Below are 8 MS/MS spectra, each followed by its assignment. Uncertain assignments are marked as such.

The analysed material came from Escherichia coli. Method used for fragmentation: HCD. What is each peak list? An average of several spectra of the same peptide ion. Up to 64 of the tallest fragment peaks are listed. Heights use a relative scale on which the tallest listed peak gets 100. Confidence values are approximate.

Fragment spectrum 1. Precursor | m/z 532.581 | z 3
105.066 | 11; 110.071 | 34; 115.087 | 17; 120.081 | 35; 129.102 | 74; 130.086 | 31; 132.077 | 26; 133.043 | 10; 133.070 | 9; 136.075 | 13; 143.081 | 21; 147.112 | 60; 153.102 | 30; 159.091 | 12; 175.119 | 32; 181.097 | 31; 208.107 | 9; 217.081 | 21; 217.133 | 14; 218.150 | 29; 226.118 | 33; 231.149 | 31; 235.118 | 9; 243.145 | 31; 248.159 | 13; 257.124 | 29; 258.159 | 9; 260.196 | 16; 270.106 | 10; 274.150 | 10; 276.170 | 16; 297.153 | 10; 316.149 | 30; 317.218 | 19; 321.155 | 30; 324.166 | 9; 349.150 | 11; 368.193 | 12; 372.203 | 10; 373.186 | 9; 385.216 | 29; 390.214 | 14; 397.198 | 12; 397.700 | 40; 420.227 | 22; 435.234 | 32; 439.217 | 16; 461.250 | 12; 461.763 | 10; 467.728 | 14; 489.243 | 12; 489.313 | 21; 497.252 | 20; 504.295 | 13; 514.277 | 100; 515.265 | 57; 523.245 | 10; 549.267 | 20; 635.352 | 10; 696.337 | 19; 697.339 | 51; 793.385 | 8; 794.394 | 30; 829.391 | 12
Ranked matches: {"SQGTHGMFDSLPYR": "60%"}
Matched peaks: 175.12 -> y1 | 435.23 -> y3 | 635.35 -> y5 | 321.16 -> y2-NH3 | 110.07 -> imm H | 120.08 -> imm F | 136.08 -> imm Y

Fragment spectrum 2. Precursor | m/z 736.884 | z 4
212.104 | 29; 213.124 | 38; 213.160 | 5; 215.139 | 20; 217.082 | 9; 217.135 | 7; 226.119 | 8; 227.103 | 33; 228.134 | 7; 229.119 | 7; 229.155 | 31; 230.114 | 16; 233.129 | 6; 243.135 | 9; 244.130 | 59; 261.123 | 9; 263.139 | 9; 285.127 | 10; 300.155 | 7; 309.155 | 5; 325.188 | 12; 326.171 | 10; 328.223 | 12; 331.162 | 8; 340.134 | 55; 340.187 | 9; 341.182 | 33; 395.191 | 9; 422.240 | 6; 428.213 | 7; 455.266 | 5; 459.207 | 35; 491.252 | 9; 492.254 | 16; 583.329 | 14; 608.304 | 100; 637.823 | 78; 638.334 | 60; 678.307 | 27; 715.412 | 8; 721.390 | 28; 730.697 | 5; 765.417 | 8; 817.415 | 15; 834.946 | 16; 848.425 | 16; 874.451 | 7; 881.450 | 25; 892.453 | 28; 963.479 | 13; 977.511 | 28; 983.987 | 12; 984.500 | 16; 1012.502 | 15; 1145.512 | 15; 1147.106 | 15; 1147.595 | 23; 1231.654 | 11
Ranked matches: {"SIPADPAPELGLDTSRPIMYVLPYNSK": "90%"}
Matched peaks: 608.30 -> y5 | 721.39 -> y6 | 834.95 -> y14(2+) | 892.45 -> y15(2+) | 977.51 -> y17(2+) | 1147.11 -> y20(2+) | 331.16 -> y3-NH3 | 300.16 -> internal-ELG | 340.19 -> internal-PEL | 395.19 -> internal-PAPE | 1147.60 -> y20(2+) iso1

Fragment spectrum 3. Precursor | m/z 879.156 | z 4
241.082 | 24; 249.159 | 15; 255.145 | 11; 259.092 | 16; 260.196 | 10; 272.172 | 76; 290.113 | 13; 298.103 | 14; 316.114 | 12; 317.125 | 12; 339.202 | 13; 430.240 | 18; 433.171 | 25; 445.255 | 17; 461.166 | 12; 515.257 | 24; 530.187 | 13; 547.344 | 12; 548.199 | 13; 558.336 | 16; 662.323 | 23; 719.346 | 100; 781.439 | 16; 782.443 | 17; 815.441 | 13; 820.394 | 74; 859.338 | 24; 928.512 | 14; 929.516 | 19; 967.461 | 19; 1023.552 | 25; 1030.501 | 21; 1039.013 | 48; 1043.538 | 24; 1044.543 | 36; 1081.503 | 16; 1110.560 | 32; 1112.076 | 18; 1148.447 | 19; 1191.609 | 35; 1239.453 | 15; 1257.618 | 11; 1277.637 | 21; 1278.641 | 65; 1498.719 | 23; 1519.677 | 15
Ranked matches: {"SGLNDDEQYGC(cam)VVPPIHLSSTYNFTGFNEPR": "90%"}
Matched peaks: 272.17 -> y2 | 515.26 -> y4 | 662.32 -> y5 | 719.35 -> y6 | 820.39 -> y7 | 967.46 -> y8 | 1081.50 -> y9 | 1519.68 -> y13 | 1039.01 -> y18(2+) | 859.34 -> b8 | 1239.45 -> b11 | 255.15 -> y2-NH3 | 1030.50 -> y18-NH3(2+) | 317.13 -> internal-GC(cam)V | 445.26 -> internal-PPIH | 558.34 -> internal-PPIHL

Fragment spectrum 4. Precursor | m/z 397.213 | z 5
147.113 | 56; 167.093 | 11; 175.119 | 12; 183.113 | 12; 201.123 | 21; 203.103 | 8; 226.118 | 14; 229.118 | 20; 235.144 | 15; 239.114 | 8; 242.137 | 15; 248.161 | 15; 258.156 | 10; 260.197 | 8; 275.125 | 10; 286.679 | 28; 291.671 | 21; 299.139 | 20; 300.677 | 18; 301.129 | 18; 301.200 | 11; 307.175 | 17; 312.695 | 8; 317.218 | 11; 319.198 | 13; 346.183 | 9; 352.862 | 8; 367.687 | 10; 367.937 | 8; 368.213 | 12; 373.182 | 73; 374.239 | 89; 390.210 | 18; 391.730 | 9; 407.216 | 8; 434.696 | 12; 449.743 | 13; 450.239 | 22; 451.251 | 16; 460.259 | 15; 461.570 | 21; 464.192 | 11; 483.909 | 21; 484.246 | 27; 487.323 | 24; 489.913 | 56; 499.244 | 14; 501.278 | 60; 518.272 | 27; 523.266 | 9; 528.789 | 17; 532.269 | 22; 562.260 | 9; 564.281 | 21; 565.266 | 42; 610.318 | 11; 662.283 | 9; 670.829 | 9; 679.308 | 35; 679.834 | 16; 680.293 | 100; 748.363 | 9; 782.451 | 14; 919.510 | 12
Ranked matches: {"RTDKVYYHHTGHIGGIK": "99%"}
Matched peaks: 147.11 -> y1 | 260.20 -> y2 | 317.22 -> y3 | 374.24 -> y4 | 487.32 -> y5 | 312.70 -> y6(2+) | 782.45 -> y8 | 391.73 -> y8(2+) | 919.51 -> y9 | 460.26 -> y9(2+) | 307.18 -> y9(3+) | 528.79 -> y10(2+) | 352.86 -> y10(3+) | 610.32 -> y11(2+) | 407.22 -> y11(3+) | 461.57 -> y12(3+) | 258.16 -> b2 | 373.18 -> b3 | 501.28 -> b4 | 300.68 -> b5(2+) | 532.27 -> b8(2+) | 679.83 -> b11(2+) | 748.36 -> b12(2+) | 499.24 -> b12(3+) | 451.25 -> y9-H2O(2+) | 242.14 -> b4-H2O(2+) | 291.67 -> b5-H2O(2+) | 523.27 -> b8-H2O(2+) | 670.83 -> b11-H2O(2+) | 239.11 -> internal-HT | 275.13 -> internal-HH | 301.13 -> internal-YH | 464.19 -> internal-YYH

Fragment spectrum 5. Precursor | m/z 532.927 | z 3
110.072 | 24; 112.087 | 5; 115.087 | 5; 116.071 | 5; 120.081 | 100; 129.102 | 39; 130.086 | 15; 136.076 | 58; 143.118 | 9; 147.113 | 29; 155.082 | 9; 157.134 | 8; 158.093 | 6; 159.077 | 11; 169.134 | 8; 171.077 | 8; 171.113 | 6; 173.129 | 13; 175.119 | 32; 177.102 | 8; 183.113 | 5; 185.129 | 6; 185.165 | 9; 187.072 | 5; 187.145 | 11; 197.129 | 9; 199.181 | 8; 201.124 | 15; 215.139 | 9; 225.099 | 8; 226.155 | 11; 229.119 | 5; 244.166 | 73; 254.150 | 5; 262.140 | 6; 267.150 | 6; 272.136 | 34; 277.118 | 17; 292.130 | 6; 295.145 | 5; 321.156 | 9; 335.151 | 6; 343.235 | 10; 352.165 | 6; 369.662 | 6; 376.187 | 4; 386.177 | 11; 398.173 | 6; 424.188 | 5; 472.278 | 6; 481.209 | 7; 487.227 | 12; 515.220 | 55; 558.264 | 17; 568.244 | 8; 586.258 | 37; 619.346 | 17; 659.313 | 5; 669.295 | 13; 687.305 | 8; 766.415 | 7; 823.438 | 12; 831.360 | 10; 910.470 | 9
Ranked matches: {"RN(deam)GGEATSGFFEVPK": "99%"}
Matched peaks: 147.11 -> y1 | 244.17 -> y2 | 343.24 -> y3 | 472.28 -> y4 | 619.35 -> y5 | 766.42 -> y6 | 823.44 -> y7 | 910.47 -> y8 | 272.14 -> b2 | 386.18 -> b4 | 515.22 -> b5 | 586.26 -> b6 | 687.31 -> b7 | 831.36 -> b9 | 129.10 -> y1-H2O | 130.09 -> y1-NH3 | 226.16 -> y2-H2O | 568.24 -> b6-H2O | 669.30 -> b7-H2O | 335.15 -> b7-H2O(2+) | 481.21 -> b10-NH3(2+) | 487.23 -> a5 | 558.26 -> a6 | 659.31 -> a7 | 159.08 -> internal-GE-CO | 169.13 -> internal-VP-CO | 187.07 -> internal-GE | 197.13 -> internal-VP | 201.12 -> internal-EV-CO | 229.12 -> internal-EV | 267.15 -> internal-FF-CO | 277.12 -> internal-FE | 292.13 -> internal-SGF | 295.15 -> internal-FF | 352.17 -> internal-GFF | 376.19 -> internal-FEV | 424.19 -> internal-FFE | 112.09 -> imm R-NH3 | 120.08 -> imm F

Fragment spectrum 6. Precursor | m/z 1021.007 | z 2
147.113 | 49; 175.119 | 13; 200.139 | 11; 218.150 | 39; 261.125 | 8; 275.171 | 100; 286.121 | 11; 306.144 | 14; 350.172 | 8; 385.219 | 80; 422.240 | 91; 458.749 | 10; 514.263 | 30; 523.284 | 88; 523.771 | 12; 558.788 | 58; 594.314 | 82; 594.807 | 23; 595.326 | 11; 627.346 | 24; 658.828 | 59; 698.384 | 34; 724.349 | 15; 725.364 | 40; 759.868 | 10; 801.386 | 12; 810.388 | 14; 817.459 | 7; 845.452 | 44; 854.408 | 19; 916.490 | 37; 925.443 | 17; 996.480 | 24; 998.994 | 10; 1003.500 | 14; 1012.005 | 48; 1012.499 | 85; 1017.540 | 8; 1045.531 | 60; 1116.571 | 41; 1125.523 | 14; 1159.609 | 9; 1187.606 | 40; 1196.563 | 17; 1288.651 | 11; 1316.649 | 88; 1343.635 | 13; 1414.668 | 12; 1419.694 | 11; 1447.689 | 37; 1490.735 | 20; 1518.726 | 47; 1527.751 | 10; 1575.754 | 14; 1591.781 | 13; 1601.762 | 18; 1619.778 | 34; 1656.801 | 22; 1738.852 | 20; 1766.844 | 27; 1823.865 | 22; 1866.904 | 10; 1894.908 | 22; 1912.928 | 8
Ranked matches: {"RIDEIAFAEAAEMATFGAK": "99%"}
Matched peaks: 147.11 -> y1 | 218.15 -> y2 | 275.17 -> y3 | 422.24 -> y4 | 523.28 -> y5 | 725.36 -> y7 | 854.41 -> y8 | 925.44 -> y9 | 996.48 -> y10 | 1125.52 -> y11 | 1196.56 -> y12 | 1343.64 -> y13 | 1414.67 -> y14 | 1527.75 -> y15 | 1656.80 -> y16 | 385.22 -> b3 | 514.26 -> b4 | 627.35 -> b5 | 698.38 -> b6 | 845.45 -> b7 | 916.49 -> b8 | 1045.53 -> b9 | 1116.57 -> b10 | 558.79 -> b10(2+) | 1187.61 -> b11 | 1316.65 -> b12 | 658.83 -> b12(2+) | 1447.69 -> b13 | 724.35 -> b13(2+) | 1518.73 -> b14 | 759.87 -> b14(2+) | 1619.78 -> b15 | 810.39 -> b15(2+) | 1766.84 -> b16 | 1823.87 -> b17 | 1894.91 -> b18 | 200.14 -> y2-H2O | 1866.90 -> y18-H2O | 1601.76 -> b15-H2O | 801.39 -> b15-H2O(2+) | 817.46 -> a7 | 1017.54 -> a9 | 1159.61 -> a11 | 1288.65 -> a12 | 1419.69 -> a13 | 1490.74 -> a14 | 1591.78 -> a15 | 1738.85 -> a16 | 1012.01 -> precursor-H2O(2+) | 1012.50 -> precursor-NH3(2+) | 306.14 -> internal-TFG

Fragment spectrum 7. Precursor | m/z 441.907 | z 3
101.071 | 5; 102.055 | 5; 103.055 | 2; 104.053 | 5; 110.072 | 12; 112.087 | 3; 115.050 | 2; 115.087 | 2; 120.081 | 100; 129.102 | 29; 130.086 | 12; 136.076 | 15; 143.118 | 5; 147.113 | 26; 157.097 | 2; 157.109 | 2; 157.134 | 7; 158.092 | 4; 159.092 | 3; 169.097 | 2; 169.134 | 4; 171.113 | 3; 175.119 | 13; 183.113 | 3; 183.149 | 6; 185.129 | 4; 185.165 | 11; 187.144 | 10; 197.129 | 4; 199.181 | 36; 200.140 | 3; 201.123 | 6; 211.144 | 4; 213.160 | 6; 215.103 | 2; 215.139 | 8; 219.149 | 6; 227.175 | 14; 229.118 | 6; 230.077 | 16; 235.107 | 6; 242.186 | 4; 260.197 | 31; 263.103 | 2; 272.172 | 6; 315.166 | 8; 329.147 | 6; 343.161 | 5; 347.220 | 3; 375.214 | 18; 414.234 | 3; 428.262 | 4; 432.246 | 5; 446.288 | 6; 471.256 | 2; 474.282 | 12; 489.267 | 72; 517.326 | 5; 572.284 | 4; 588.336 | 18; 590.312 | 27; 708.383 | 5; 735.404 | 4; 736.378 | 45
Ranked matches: {"RFAVDFVGGDLK": "99%"}
Matched peaks: 147.11 -> y1 | 260.20 -> y2 | 432.25 -> y4 | 489.27 -> y5 | 588.34 -> y6 | 735.40 -> y7 | 375.21 -> b3 | 474.28 -> b4 | 736.38 -> b6 | 129.10 -> y1-H2O | 130.09 -> y1-NH3 | 242.19 -> y2-H2O | 414.23 -> y4-H2O | 471.26 -> y5-H2O | 572.28 -> b5-NH3 | 347.22 -> a3 | 446.29 -> a4 | 708.38 -> a6 | 115.05 -> internal-GG | 143.12 -> internal-AV-CO | 157.10 -> internal-VG | 171.11 -> internal-AV | 201.12 -> internal-DL-CO | 215.10 -> internal-VD | 229.12 -> internal-DL | 230.08 -> internal-GGD | 235.11 -> internal-DF-CO | 263.10 -> internal-DF | 329.15 -> internal-VGGD | 343.16 -> internal-GGDL | 112.09 -> imm R-NH3 | 120.08 -> imm F

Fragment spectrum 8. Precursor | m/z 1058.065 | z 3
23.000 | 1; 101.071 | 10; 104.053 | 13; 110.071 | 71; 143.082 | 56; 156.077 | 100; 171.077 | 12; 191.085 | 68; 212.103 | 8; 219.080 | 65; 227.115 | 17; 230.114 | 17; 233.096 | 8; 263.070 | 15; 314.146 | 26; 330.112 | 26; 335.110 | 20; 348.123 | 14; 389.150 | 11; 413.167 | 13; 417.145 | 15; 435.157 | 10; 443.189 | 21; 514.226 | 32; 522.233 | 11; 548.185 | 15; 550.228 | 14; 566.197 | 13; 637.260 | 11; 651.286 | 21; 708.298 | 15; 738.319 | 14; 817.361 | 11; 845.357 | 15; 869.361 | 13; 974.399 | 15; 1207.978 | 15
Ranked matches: {"SMDMTQPEGEHSAHEGM(ox)EGMDMSHAESAH": "45%", "SMDMTQPEGEHSAHEGMEGM(ox)DMSHAESAH": "40%"}
The doubt is over which residue is modified.
Matched peaks, taking the likeliest candidate: 156.08 -> y1 | 227.12 -> y2 | 314.15 -> y3 | 443.19 -> y4 | 514.23 -> y5 | 651.29 -> y6 | 738.32 -> y7 | 869.36 -> y8 | 219.08 -> b2 | 566.20 -> b5 | 548.19 -> b5-H2O | 191.09 -> a2 | 212.10 -> internal-TQ-H2O | 230.11 -> internal-TQ | 233.10 -> internal-MT | 330.11 -> internal-DMT-H2O | 348.12 -> internal-DMT | 413.17 -> internal-PEGE | 550.23 -> internal-PEGEH | 637.26 -> internal-PEGEHS | 101.07 -> imm Q | 104.05 -> imm M | 110.07 -> imm H